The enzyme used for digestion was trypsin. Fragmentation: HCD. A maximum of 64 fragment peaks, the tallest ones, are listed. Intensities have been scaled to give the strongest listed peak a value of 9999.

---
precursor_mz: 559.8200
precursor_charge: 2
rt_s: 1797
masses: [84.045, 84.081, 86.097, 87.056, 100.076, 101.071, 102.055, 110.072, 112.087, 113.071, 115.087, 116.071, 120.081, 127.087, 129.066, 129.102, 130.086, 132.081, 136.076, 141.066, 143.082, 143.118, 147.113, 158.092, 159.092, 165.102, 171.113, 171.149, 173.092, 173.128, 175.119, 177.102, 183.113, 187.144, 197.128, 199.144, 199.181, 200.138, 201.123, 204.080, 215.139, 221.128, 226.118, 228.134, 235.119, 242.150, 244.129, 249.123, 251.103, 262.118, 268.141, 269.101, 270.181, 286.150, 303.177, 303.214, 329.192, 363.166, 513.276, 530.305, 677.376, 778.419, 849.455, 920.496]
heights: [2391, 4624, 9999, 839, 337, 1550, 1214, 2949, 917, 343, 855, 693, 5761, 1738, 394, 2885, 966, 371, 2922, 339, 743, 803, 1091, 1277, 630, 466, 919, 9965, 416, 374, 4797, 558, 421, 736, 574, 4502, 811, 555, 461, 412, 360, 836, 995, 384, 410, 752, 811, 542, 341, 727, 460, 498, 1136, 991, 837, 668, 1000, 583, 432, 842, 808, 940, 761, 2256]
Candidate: VVAATFNLQR
ID confidence: confident, 99%
Other contenders: none found
Calculated monoisotopic mass: 1117.6244 Da
Precursor error: +0.9 ppm
Matched intensity: 67%
Backbone bonds with an ion: 7 of 9
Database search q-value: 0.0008
Peptide ends: one end was not made by the enzyme
Matched peaks: 84.045 [immonium Q-NH3], 86.097 [immonium L/I], 87.056 [immonium N], 101.071 [immonium Q], 112.087 [immonium R-NH3], 115.087 [int. AA-CO], 120.081 [immonium F], 143.082 [int. AA], 143.118 [int. VA-CO], 158.092 [y1-NH3], 171.113 [int. VA], 171.149 [a2], 173.092 [int. AT], 175.119 [y1], 199.144 [b2], 200.138 [int. NL-CO], 221.128 [int. TF-CO], 226.118 [int. AAT-H2O], 228.134 [int. NL], 242.150 [int. LQ], 244.129 [int. AAT], 249.123 [int. TF], 262.118 [int. FN], 270.181 [b3], 286.150 [y2-NH3], 303.177 [y2], 363.166 [int. TFN], 513.276 [y4-NH3], 530.305 [y4], 677.376 [y5], 778.419 [y6], 849.455 [y7], 920.496 [y8]